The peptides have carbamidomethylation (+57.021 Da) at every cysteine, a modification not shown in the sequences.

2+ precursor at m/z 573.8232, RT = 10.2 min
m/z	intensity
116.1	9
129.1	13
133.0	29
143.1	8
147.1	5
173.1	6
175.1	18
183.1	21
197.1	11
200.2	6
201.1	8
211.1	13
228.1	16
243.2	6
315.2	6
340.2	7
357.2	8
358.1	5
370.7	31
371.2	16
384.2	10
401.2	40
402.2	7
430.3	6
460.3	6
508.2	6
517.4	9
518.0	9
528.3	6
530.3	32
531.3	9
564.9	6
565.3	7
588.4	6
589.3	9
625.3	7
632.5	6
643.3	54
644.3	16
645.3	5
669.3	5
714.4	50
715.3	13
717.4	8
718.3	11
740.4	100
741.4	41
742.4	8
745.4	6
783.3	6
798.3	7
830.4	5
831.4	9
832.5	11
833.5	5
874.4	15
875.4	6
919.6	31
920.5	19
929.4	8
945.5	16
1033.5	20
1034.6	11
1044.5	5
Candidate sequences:
1. INSSLEDLKK (99%)
Calculated mass: 1145.6292 Da | Precursor error: +2.3 ppm | Intensity explained: 23% | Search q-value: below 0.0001 | Source protein: Argininosuccinate lyase (argH, A9A331) | Species: Nitrosopumilus maritimus | Measured neutral mass: 1145.632 Da | Order taken from the database: E6-K9
Ions assigned:
* 919.6 = y8+
* 1033.5 = y9+
* 920.5 = y8+ iso1
* 371.2 = y3-NH3+
* 228.1 = b2+
* 129.1 = y1-H2O+
* 211.1 = b2-NH3+
* 1034.6 = y9+ iso1
* 832.5 = y7+
* 384.2 = b4-H2O+
* 517.4 = y9++
* 564.9 = parent-H2O++
* 745.4 = y6+
* 460.3 = y8++
* 315.2 = b3+
* 200.2 = a2+
* 632.5 = y5+
* 833.5 = y7+ iso1
* 147.1 = y1+

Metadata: The sample comes from Nitrosopumilus maritimus SCM1. Experimental condition: strain: SCM1; material: whole cells; medium: trace metal clean medium with 1 mM ammonia. Digestion: trypsin. The instrument used was Orbitrap Fusion. MS2 resolution: low (0.5 m/z tolerance).